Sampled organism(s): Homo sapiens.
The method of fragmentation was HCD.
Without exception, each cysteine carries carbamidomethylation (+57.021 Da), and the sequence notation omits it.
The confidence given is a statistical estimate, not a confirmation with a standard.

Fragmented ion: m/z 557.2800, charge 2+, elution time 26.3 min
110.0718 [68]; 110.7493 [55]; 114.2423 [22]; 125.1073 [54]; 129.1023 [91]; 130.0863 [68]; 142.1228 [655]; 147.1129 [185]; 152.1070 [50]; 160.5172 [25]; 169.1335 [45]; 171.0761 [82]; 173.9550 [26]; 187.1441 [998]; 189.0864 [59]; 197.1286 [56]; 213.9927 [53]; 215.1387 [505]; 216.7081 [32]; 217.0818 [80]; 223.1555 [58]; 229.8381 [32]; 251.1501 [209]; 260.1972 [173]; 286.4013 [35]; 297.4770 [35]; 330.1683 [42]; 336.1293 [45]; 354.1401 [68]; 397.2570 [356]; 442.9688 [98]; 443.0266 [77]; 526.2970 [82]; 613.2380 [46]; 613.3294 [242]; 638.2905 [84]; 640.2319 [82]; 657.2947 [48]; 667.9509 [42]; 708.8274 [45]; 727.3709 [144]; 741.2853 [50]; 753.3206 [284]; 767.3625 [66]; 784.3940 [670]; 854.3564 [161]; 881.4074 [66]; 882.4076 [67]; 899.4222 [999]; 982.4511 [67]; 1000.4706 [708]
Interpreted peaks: 110.0718: immonium H, 129.1023: y1-H2O, 130.0863: y1-NH3, 147.1129: y1, 187.1441: a2, 189.0864: int(TD-CO), 197.1286: b2-H2O, 215.1387: b2, 217.0818: int(TD), 223.1555: int(HL-CO), 251.1501: int(HL), 260.1972: y2, 330.1683: b3, 336.1293: int(SEH-H2O), 354.1401: int(SEH), 397.2570: y3, 526.2970: y4, 613.3294: y5, 727.3709: y6, 767.3625: y7-NH3, 784.3940: y7, 854.3564: b8, 881.4074: y8-H2O, 882.4076: y8-H2O 13C, 899.4222: y8, 982.4511: y9-H2O, 1000.4706: y9
Match: ITDGNSEHLK
ID confidence: 0.99
Modified residues: none; Elemental formula: C46H76N14O18; Mass error: -0.7 ppm; Cleavages seen: 9 of 9; Species: Homo sapiens; Precursor neutral mass: 1112.545 Da